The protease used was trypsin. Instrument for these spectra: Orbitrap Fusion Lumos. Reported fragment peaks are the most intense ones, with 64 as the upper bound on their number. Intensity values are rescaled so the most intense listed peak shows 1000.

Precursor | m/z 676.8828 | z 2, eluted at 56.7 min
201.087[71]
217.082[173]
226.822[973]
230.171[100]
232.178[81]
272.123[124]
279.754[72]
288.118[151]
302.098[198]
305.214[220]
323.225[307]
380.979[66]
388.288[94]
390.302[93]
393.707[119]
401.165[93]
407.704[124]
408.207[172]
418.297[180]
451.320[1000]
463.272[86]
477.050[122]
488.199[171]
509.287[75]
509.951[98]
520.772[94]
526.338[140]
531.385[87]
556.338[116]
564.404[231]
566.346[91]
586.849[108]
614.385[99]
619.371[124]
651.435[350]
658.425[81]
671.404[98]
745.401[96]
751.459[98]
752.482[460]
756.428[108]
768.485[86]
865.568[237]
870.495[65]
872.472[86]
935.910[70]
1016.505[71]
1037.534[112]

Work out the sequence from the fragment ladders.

The precursor at m/z 676.8828 with charge 2+ has a neutral mass of 1351.751 Da.

y ladder (C-terminus first), start = water + proton (19.018):
y1 451.320: +432.302 = K(+304.21)
y2 564.404: +113.084 = L/I
y3 651.435: +87.031 = S
y4 752.482: +101.047 = T
y5 865.568: +113.086 = L/I
Mass difference, last y ion to MH+: 487.19 = an open gap

b series, N-terminal end first, starting from the mass of a proton (1.007):
b2 217.082: +216.075 = a gap that could be C + L/I, or D + T, or E + S
b3 288.118: +71.036 = A
b5 488.199: +200.081 = a gap that could be A + E, or C + P

What the steps support is [216.075 Da]A[200.081 Da]LTSLK(+304.21); they leave the rest open. Any L could be I.

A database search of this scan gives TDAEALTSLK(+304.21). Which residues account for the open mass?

- TD: calculated 216.075, observed 216.075
- EA: calculated 200.080, observed 200.081
Its calculated mass is 1351.752 Da, and the precursor gives 1351.751.

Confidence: confident, 99%
Fragment ions: 451.320 y1, 752.482 y4, 651.435 y3, 865.568 y5, 564.404 y2, 305.214 cleaved tag, 217.082 b2, 488.199 b5, 288.118 b3, 272.123 int. AEA